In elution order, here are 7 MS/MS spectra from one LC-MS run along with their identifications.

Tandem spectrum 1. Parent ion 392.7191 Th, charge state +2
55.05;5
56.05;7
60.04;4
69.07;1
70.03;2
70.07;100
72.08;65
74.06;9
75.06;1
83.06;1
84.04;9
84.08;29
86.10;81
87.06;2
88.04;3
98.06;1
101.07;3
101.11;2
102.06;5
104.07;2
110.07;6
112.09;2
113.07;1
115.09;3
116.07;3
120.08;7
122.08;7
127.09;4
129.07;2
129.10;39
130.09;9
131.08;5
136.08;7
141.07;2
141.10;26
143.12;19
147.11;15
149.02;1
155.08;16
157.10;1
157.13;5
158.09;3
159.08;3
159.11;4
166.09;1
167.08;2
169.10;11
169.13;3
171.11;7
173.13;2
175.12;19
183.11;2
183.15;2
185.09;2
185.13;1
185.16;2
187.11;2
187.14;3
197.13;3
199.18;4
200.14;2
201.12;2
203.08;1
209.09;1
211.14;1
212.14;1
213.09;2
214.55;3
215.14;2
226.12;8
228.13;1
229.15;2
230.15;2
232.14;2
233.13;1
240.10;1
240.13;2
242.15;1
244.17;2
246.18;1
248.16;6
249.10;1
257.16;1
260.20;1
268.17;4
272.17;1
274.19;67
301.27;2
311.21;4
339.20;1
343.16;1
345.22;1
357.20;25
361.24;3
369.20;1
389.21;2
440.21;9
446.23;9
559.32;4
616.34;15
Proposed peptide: APGLGDVR - almost certain
Chemical formula: C33H57N11O11; Bonds covered: 7 of 7; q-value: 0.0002
Matched peaks: 175.12 -> y1 | 274.19 -> y2 | 389.21 -> y3 | 446.23 -> y4 | 559.32 -> y5 | 616.34 -> y6 | 357.20 -> y7++ | 169.10 -> b2 | 226.12 -> b3 | 339.20 -> b4 | 158.09 -> y1-NH3 | 257.16 -> y2-NH3 | 141.10 -> a2 | 311.21 -> a4 | 127.09 -> internal-PG-CO | 143.12 -> internal-GL-CO | 155.08 -> internal-PG | 171.11 -> internal-GL | 228.13 -> internal-GLG | 268.17 -> internal-PGL | 343.16 -> internal-GLGD | 440.21 -> internal-PGLGD | 70.07 -> imm. P | 72.08 -> imm. V | 86.10 -> imm. L/I | 88.04 -> imm. D | 112.09 -> imm. R-NH3

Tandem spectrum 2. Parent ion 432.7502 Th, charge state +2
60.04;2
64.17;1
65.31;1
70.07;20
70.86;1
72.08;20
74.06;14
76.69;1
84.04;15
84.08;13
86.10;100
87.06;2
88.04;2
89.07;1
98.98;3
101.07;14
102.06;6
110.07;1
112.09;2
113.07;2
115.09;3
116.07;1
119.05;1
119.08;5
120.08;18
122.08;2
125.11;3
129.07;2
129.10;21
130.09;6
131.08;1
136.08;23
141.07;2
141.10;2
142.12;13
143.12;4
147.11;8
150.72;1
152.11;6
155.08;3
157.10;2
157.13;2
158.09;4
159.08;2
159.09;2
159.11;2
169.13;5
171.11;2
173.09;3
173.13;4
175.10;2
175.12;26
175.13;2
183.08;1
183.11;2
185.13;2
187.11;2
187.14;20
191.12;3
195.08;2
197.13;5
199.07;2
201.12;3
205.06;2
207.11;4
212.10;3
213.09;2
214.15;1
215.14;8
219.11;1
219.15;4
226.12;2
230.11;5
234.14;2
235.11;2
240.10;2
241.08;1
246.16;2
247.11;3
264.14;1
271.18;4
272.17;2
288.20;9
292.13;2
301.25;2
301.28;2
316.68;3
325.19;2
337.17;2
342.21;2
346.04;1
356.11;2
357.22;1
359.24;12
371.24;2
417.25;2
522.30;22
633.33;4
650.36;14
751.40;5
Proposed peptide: LTQYAIR - almost certain
Chemical formula: C39H65N11O11; Bonds covered: 6 of 6; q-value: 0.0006
Matched peaks: 175.12 -> y1 | 288.20 -> y2 | 359.24 -> y3 | 522.30 -> y4 | 650.36 -> y5 | 751.40 -> y6 | 215.14 -> b2 | 158.09 -> y1-NH3 | 271.18 -> y2-NH3 | 342.21 -> y3-NH3 | 633.33 -> y5-NH3 | 197.13 -> b2-H2O | 325.19 -> b3-H2O | 187.14 -> a2 | 157.13 -> internal-AI-CO | 185.13 -> internal-AI | 207.11 -> internal-YA-CO | 212.10 -> internal-TQ-H2O | 230.11 -> internal-TQ | 235.11 -> internal-YA | 292.13 -> internal-QY | 74.06 -> imm. T | 84.04 -> imm. Q-NH3 | 86.10 -> imm. L/I | 101.07 -> imm. Q | 112.09 -> imm. R-NH3 | 136.08 -> imm. Y

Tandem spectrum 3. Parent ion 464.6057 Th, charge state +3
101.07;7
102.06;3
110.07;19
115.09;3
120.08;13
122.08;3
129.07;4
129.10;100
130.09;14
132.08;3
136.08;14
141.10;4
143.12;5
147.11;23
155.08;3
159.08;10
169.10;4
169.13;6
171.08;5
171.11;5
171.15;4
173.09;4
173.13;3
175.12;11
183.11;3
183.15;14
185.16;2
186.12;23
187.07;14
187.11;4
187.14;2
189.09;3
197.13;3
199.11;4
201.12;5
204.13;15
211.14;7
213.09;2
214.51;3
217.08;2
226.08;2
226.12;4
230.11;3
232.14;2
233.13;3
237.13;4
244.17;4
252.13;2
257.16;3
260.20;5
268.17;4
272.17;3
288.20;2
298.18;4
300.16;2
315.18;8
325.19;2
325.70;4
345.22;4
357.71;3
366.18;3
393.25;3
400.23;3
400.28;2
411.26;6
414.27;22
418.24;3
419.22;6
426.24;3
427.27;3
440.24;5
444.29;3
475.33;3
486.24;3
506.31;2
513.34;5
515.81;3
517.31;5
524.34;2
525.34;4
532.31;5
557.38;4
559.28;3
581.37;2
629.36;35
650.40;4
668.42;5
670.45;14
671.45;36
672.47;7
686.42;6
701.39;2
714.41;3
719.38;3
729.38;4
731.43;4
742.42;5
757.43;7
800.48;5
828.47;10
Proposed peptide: TDKQGIVHVPIGK - almost certain
Chemical formula: C62H106N18O18; Bonds covered: 7 of 12; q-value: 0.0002
Matched peaks: 147.11 -> y1 | 204.13 -> y2 | 414.27 -> y4 | 513.34 -> y5 | 650.40 -> y6 | 325.70 -> y6++ | 217.08 -> b2 | 173.09 -> b3++ | 440.24 -> b8++ | 129.10 -> y1-H2O | 130.09 -> y1-NH3 | 186.12 -> y2-H2O | 187.11 -> y2-NH3 | 515.81 -> y10-NH3++ | 189.09 -> a2 | 101.07 -> imm. Q | 110.07 -> imm. H

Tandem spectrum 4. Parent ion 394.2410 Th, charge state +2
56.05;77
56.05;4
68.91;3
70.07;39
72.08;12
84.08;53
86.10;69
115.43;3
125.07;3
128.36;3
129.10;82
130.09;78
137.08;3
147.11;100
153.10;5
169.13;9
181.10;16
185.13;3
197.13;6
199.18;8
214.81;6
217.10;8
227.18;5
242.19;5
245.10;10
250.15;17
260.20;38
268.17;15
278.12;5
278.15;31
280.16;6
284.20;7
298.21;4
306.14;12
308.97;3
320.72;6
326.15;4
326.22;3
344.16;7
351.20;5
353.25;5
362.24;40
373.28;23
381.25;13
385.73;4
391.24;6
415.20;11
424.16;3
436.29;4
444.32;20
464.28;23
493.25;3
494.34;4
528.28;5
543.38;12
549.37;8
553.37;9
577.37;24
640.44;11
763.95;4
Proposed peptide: M[Oxidation]PVALLK - almost certain
Chemical formula: C36H66N8O9S; Bonds covered: 6 of 6; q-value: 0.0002
Matched peaks: 147.11 -> y1 | 260.20 -> y2 | 373.28 -> y3 | 444.32 -> y4 | 543.38 -> y5 | 640.44 -> y6 | 320.72 -> y6++ | 245.10 -> b2 | 344.16 -> b3 | 415.20 -> b4 | 528.28 -> b5 | 129.10 -> y1-H2O | 130.09 -> y1-NH3 | 242.19 -> y2-H2O | 181.10 -> b2-CH4SO | 280.16 -> b3-CH4SO | 326.15 -> b3-H2O | 351.20 -> b4-CH4SO | 464.28 -> b5-CH4SO | 577.37 -> b6-CH4SO | 217.10 -> a2 | 362.24 -> prec-CH4SO++ | 385.73 -> prec-NH3++ | 169.13 -> internal-PV-CO | 185.13 -> internal-AL | 197.13 -> internal-PV | 199.18 -> internal-LL-CO | 227.18 -> internal-LL | 268.17 -> internal-PVA | 284.20 -> internal-VAL | 298.21 -> internal-ALL | 381.25 -> internal-PVAL | 494.34 -> internal-PVALL | 70.07 -> imm. P | 72.08 -> imm. V | 84.08 -> imm. K-NH3 | 86.10 -> imm. L/I

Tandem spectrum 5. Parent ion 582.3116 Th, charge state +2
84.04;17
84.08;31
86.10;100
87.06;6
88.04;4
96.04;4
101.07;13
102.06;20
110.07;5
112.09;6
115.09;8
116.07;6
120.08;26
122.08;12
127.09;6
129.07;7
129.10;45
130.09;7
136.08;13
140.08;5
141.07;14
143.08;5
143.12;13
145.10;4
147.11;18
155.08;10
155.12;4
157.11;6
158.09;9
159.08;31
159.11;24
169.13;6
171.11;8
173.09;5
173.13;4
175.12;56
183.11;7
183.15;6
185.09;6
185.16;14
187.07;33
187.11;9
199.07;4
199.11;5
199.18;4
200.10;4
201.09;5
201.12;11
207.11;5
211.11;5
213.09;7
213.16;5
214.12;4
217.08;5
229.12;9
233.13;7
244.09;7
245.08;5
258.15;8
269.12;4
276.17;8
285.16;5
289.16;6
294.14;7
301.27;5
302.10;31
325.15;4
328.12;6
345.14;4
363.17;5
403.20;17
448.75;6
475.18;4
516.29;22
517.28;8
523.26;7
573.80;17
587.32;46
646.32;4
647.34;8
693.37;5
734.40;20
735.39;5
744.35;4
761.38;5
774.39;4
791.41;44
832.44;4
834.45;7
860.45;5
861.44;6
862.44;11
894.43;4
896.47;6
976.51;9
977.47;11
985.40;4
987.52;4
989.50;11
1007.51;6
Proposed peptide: RLTFENVER - almost certain
Chemical formula: C50H82N16O16; Bonds covered: 7 of 8; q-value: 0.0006
Matched peaks: 175.12 -> y1 | 517.28 -> y4 | 646.32 -> y5 | 894.43 -> y7 | 1007.51 -> y8 | 647.34 -> b5 | 761.38 -> b6 | 860.45 -> b7 | 989.50 -> b8 | 157.11 -> y1-H2O | 158.09 -> y1-NH3 | 573.80 -> prec-NH3++ | 84.04 -> imm. E-H2O | 86.10 -> imm. L/I | 87.06 -> imm. N | 102.06 -> imm. E | 112.09 -> imm. R-NH3 | 120.08 -> imm. F
Another precursor seems to contribute: GEDAGFAINGGR (2+), giving 187.07 -> b2 | 289.16 -> y3 | 302.10 -> b3 | 403.20 -> y4 | 516.29 -> y5 | 587.32 -> y6 | 734.40 -> y7 | 791.41 -> y8

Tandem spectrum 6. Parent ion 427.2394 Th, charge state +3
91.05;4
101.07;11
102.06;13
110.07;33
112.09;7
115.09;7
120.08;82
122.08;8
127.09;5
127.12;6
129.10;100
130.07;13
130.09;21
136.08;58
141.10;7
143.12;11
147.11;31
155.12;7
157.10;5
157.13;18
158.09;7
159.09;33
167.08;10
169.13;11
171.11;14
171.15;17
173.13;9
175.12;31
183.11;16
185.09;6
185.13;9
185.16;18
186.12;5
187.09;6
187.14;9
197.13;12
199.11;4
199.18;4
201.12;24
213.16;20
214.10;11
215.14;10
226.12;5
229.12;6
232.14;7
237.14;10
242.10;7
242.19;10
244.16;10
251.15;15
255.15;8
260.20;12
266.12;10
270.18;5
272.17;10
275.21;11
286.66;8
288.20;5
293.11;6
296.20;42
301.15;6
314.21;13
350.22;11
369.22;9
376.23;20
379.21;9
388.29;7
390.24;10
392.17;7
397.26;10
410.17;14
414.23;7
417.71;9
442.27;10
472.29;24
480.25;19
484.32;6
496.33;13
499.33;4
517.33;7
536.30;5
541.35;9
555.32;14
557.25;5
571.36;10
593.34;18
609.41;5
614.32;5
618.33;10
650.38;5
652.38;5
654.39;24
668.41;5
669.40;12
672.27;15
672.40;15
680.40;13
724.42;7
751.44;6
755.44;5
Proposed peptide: GKDLWYEIKK - almost certain
Chemical formula: C61H94N14O16; Bonds covered: 8 of 9; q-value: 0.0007
Matched peaks: 147.11 -> y1 | 275.21 -> y2 | 388.29 -> y3 | 517.33 -> y4 | 680.40 -> y5 | 186.12 -> b2 | 301.15 -> b3 | 414.23 -> b4 | 129.10 -> y1-H2O | 130.09 -> y1-NH3 | 499.33 -> y4-H2O | 199.11 -> b4-NH3++ | 102.06 -> imm. E | 136.08 -> imm. Y | 159.09 -> imm. W
Another precursor seems to contribute: HQGSFDIVHLK (3+), giving 260.20 -> y2 | 266.12 -> b2 | 397.26 -> y3 | 410.17 -> b4 | 557.25 -> b5 | 609.41 -> y5 | 672.27 -> b6

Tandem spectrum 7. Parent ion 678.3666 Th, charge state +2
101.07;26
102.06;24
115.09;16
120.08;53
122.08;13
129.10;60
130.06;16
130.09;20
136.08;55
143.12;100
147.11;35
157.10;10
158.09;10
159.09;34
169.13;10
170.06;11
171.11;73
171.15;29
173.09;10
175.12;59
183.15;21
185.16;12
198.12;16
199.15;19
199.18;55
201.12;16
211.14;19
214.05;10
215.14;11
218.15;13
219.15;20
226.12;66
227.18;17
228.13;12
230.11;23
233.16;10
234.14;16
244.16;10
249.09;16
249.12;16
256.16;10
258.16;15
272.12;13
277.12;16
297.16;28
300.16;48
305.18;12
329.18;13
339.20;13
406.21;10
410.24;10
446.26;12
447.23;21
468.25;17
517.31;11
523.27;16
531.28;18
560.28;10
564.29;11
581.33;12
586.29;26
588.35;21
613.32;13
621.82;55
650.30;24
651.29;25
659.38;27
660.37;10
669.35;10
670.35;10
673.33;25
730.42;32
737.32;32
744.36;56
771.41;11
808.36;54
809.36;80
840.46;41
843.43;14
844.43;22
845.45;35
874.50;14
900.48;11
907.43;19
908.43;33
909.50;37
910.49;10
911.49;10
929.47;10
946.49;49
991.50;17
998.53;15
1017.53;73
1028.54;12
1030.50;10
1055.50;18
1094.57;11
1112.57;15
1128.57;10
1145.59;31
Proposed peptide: VVTM[Oxidation]SGALLYASK - highly likely
Chemical formula: C60H102N14O19S; Bonds covered: 7 of 12; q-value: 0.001
Matched peaks: 147.11 -> y1 | 234.14 -> y2 | 305.18 -> y3 | 468.25 -> y4 | 581.33 -> y5 | 909.50 -> y9 | 199.15 -> b2 | 447.23 -> b4 | 129.10 -> y1-H2O | 130.09 -> y1-NH3 | 564.29 -> y5-NH3 | 339.20 -> y6-NH3++ | 171.15 -> a2 | 136.08 -> imm. Y

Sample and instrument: Sample details: method: Q Exactive HF. Proteins were digested with trypsin. Ions fragmented via HCD.